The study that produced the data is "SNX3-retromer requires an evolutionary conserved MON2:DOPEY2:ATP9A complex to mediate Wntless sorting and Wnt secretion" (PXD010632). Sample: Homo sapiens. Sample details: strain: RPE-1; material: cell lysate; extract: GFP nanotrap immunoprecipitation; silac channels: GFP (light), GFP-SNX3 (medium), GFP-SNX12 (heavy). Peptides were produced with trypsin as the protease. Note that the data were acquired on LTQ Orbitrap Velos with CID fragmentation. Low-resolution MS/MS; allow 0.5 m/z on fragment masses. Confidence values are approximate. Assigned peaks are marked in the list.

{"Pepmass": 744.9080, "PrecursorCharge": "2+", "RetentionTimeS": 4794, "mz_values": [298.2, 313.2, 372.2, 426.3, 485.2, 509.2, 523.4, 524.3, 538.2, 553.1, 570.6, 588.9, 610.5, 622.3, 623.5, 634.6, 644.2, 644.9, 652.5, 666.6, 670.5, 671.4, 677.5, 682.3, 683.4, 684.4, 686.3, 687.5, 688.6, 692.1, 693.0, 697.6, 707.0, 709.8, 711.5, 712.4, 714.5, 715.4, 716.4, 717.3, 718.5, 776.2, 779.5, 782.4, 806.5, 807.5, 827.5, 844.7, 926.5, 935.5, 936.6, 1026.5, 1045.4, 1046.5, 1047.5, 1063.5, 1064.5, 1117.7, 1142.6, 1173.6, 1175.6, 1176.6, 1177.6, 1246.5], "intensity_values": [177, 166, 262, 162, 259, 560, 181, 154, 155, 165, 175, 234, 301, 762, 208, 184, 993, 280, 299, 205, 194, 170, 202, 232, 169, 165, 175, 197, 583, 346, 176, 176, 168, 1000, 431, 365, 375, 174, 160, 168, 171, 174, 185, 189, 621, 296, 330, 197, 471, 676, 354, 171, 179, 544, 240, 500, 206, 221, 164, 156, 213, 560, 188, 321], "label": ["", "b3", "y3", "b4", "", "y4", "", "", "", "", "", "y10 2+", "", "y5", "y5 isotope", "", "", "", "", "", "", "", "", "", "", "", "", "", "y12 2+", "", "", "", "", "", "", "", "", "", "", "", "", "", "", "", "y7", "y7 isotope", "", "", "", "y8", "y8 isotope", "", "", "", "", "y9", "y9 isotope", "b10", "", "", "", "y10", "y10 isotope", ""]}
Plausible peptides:
1) IAQLQEALLHC(cam)GK(+8) (very high)
Modified residues: carbamidomethylation on C11 and a heavy SILAC label on K13
Chemical formula: C58[13C]6H109N17[15N]2O19S
Theoretical neutral mass: 1487.8010 Da
Mass error: +0.3 ppm
Cleavages seen: 8 of 12
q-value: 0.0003
Source protein: Microtubule-actin cross-linking factor 1, isoforms 6/7 (MACF1, O94854)
Residues whose order the peaks leave open: A2-Q3, A7-L8, C11-K13